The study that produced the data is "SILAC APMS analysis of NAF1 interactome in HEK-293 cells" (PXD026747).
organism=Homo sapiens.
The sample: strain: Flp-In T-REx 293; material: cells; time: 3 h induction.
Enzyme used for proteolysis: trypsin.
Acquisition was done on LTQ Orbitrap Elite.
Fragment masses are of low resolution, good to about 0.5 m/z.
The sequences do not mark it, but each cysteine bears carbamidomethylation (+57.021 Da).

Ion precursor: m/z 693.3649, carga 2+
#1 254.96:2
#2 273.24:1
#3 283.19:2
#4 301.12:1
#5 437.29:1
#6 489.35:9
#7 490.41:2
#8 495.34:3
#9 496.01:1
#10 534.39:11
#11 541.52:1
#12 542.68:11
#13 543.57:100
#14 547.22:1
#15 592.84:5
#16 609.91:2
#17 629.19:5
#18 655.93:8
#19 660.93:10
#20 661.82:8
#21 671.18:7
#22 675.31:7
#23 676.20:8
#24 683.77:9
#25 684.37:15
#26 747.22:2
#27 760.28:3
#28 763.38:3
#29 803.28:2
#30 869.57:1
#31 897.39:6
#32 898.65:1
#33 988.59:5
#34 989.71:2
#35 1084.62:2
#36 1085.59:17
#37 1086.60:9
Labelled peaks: b4-18 = 283.19, b4 = 301.12, y5 = 489.35, y5 M+1 = 490.41, b6 = 495.34, y10-18(2+) = 534.39, y10(2+) = 543.57, y11(2+) = 592.84, y13-18(2+) = 655.93, precursor-18(2+) = 684.37, b8 = 760.28, y7 = 763.38, b9 = 897.39, y9 = 988.59, y9 M+1 = 989.71, y10 = 1085.59, y10 M+1 = 1086.60
Peptide call: GGSVPPQHHPSGPK(+4)
Estimated confidence: 99%
PTMs: a SILAC label on K14 | Molecular formula: C60H88[2H]4N20O18 | Calculated mass: 1384.7150 Da | Intensity explained: 71% | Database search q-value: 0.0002 | From protein: Sorting nexin-18 (SNX18, Q96RF0) | Location: 207-220 | Organism: Homo sapiens | Residues the ladder does not order: G1-S3, P10-K14